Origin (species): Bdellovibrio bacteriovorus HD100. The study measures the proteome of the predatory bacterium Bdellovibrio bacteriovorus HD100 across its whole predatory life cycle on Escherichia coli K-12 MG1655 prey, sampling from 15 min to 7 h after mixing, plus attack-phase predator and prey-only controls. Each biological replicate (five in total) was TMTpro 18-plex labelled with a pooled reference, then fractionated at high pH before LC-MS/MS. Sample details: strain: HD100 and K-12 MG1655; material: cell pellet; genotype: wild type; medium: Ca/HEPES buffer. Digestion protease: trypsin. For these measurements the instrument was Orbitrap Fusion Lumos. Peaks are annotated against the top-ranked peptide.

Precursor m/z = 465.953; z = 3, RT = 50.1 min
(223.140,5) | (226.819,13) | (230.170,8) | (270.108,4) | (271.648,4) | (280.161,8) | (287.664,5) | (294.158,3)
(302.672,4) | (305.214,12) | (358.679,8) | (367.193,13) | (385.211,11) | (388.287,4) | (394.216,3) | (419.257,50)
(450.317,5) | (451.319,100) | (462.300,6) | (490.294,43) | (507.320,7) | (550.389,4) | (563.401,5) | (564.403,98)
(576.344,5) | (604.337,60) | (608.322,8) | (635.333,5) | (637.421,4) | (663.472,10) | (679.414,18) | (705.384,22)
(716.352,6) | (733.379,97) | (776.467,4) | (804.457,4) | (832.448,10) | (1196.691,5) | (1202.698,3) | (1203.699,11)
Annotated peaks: 305.214 is cleaved tag; 419.257 is b1; 451.319 is y1; 462.300 is a2; 490.294 is b2; 564.403 is y2; 576.344 is a3; 604.337 is b3; 663.472 is y3; 705.384 is a4; 716.352 is b4-17; 733.379 is b4; 804.457 is a5; 832.448 is b5
Candidate: (+304.21)-NANEVLK(+304.21)
Estimated confidence: 99%
Calculated monoisotopic mass: 1394.8379 Da
Bonds covered: 6 of 6
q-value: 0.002
From protein: NADH dehydrogenase I chain G (nuoG, Q6MIR8)
Protein's organism: Bdellovibrio bacteriovorus
Measured neutral mass: 1394.837 Da
Order taken from the database: none